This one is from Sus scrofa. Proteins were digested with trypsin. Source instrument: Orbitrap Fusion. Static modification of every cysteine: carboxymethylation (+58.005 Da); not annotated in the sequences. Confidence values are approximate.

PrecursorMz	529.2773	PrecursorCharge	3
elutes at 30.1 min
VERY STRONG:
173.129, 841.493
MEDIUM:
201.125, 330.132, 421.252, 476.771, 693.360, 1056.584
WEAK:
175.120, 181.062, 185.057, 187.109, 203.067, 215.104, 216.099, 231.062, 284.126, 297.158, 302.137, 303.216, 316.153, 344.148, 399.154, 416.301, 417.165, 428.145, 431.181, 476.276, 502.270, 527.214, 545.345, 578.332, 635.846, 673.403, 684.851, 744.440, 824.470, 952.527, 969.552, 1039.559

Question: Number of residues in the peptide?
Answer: The peptide is 14 residues long.

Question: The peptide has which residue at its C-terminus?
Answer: Arginine [R].

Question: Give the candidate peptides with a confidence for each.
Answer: SLDDVSQPAQELKR
Match confidence: 99%
Lower-ranked matches: none found

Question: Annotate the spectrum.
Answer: y7 841.493, a2 173.129, y7^2 421.252, y9 1056.584, y12^2 693.360, b2 201.125, internal-DDV 330.132, y8-NH3^2 476.771, y5 673.403, internal-DD 231.062, y6 744.440, internal-SQ 216.099, y8 969.552, y1 175.120, internal-VS 187.109, internal-DDVS 417.165, y8-H2O^2 476.276, y4 545.345, y7-NH3 824.470, y10^2 578.332, y11^2 635.846, b4 431.181, y3 416.301, internal-DVS 302.137, b3 316.153, y8-NH3 952.527, y9-NH3 1039.559, internal-QPA 297.158, internal-DV 215.104, y12-NH3^2 684.851, y2 303.216, internal-DD-CO 203.067, internal-LDD 344.148, internal-DVS-H2O 284.126

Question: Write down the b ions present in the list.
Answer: b2, b3 and b4.

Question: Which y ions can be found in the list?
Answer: y1, y2, y3, y4, y5, y6, y7, y8, y9, y10, y11 and y12.

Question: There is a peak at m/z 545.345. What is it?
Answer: m/z 545.345 is y4: the last 4 residues (ELKR), charge 1+.